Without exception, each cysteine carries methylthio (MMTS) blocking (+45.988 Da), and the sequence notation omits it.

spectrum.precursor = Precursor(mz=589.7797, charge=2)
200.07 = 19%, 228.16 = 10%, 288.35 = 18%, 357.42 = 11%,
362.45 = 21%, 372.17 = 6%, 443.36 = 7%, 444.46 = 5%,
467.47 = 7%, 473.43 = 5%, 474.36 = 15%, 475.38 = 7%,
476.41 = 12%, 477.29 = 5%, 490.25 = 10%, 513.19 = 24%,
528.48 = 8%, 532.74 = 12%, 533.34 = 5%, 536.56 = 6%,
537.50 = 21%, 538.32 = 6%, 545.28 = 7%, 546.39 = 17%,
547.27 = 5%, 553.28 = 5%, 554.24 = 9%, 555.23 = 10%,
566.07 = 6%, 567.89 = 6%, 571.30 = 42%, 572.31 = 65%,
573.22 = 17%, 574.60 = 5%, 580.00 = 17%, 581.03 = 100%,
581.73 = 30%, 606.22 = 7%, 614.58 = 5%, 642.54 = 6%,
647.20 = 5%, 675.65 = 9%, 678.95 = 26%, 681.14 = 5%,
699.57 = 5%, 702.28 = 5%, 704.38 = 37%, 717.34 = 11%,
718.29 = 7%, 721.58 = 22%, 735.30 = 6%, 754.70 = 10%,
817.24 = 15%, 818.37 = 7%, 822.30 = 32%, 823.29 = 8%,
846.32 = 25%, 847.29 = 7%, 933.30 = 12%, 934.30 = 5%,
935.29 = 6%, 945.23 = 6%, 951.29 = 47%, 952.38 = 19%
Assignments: 606.22 y5, 735.30 y6, 822.30 y7, 951.29 y8, 476.41 y8++, 532.74 y9++, 228.16 b2, 702.28 b6, 817.24 b7, 945.23 b8, 537.50 b9++, 717.34 y6-H2O, 933.30 y8-H2O, 555.23 b5-H2O, 200.07 a2, 545.28 a5, 581.03 p-H2O++, 818.37 b7 M+1, 823.29 y7 M+1, 952.38 y8 M+1
Candidate: NIESEEDKKS
Match probability: 99%
Competing matches: none
Modifications: none
Precursor error: -1.2 ppm
Explained intensity: 39%
Backbone bonds with an ion: 9 of 9
Protein: Succinate dehydrogenase assembly factor 3 (BEMITA_LOCUS7793, A0A9P0F4Q9)
Residues: 110-119
Species: Bemisia tabaci
Residues the ladder does not order: none

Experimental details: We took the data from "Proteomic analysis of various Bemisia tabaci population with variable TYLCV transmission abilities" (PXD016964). The origin of the sample is Bemisia tabaci. Conditions of this sample: material: whole adult insects; medium: cotton seedlings. Proteins were subjected to digestion with trypsin. Mass spectrometer: LTQ Orbitrap Velos. The fragment scans are low resolution (about ±0.5 m/z).